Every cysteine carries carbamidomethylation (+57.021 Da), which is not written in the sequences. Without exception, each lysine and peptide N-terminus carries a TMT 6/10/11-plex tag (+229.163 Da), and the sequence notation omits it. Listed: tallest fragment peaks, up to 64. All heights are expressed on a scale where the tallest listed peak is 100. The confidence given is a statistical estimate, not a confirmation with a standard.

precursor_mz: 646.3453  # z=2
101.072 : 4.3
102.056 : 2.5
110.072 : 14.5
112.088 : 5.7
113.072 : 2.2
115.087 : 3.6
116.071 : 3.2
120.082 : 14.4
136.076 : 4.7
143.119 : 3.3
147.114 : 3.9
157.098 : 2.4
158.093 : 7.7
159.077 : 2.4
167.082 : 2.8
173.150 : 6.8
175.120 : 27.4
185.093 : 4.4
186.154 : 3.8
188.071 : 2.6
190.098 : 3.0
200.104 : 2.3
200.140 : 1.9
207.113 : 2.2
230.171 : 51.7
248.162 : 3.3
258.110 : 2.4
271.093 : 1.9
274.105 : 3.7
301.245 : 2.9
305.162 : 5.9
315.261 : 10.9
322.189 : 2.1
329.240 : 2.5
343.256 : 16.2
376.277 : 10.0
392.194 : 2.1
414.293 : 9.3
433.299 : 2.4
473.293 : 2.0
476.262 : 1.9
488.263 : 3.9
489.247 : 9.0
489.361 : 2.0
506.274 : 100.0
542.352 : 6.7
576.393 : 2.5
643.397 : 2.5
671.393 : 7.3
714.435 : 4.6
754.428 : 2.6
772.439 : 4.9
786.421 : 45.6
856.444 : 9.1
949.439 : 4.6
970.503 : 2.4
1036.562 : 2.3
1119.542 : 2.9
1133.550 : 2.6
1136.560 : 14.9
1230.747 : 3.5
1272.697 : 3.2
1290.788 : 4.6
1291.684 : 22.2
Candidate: LAQEDPSFR
How sure: 0.99
Theoretical neutral mass: 1290.6771 Da; Precursor mass error: -0.8 ppm; Share of listed intensity explained: 72%; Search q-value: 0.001; Protein: Elongation factor G (fusA, A0A1K0ISR6); Organism: Cupriavidus necator; Neutral mass: 1290.676 Da
Assigned peaks:
101.072 : 4.3 "Imm-Q"
102.056 : 2.5 "Imm-E"
110.072 : 14.5 "unknown"
112.088 : 5.7 "Imm-R-NH3"
113.072 : 2.2 "unknown"
115.087 : 3.6 "unknown"
116.071 : 3.2 "unknown"
120.082 : 14.4 "Imm-F"
136.076 : 4.7 "unknown"
143.119 : 3.3 "unknown"
147.114 : 3.9 "unknown"
157.098 : 2.4 "int(PS-CO)"
158.093 : 7.7 "y1-NH3+"
159.077 : 2.4 "unknown"
167.082 : 2.8 "int(PS-H2O)"
173.150 : 6.8 "unknown"
175.120 : 27.4 "y1+"
185.093 : 4.4 "int(PS)"
186.154 : 3.8 "unknown"
188.071 : 2.6 "unknown"
190.098 : 3.0 "unknown"
200.104 : 2.3 "int(AQ)"
200.140 : 1.9 "unknown"
207.113 : 2.2 "unknown"
230.171 : 51.7 "tag ion"
248.162 : 3.3 "unknown"
258.110 : 2.4 "int(QE)"
271.093 : 1.9 "unknown"
274.105 : 3.7 "unknown"
301.245 : 2.9 "unknown"
305.162 : 5.9 "y2-NH3+"
315.261 : 10.9 "a1+"
322.189 : 2.1 "y2+"
329.240 : 2.5 "unknown"
343.256 : 16.2 "b1+"
376.277 : 10.0 "unknown"
392.194 : 2.1 "y3-NH3+"
414.293 : 9.3 "b2+"
433.299 : 2.4 "unknown"
473.293 : 2.0 "unknown"
476.262 : 1.9 "unknown"
488.263 : 3.9 "y4-H2O+"
489.247 : 9.0 "y4-NH3+"
489.361 : 2.0 "unknown"
506.274 : 100.0 "y4+"
542.352 : 6.7 "b3+"
576.393 : 2.5 "unknown"
643.397 : 2.5 "a4+"
671.393 : 7.3 "b4+"
714.435 : 4.6 "unknown"
754.428 : 2.6 "unknown"
772.439 : 4.9 "unknown"
786.421 : 45.6 "b5+"
856.444 : 9.1 "unknown"
949.439 : 4.6 "y8+"
970.503 : 2.4 "b7+"
1036.562 : 2.3 "unknown"
1119.542 : 2.9 "unknown"
1133.550 : 2.6 "unknown"
1136.560 : 14.9 "unknown"
1230.747 : 3.5 "unknown"
1272.697 : 3.2 "unknown"
1290.788 : 4.6 "unknown"
1291.684 : 22.2 "precursor+"

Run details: Organism of origin: Cupriavidus necator H16. The peptides result from digestion with trypsin. Which instrument? Q Exactive. These are deconvoluted peaks, so an ion of higher charge, the precursor included, can appear at its 1+ m/z.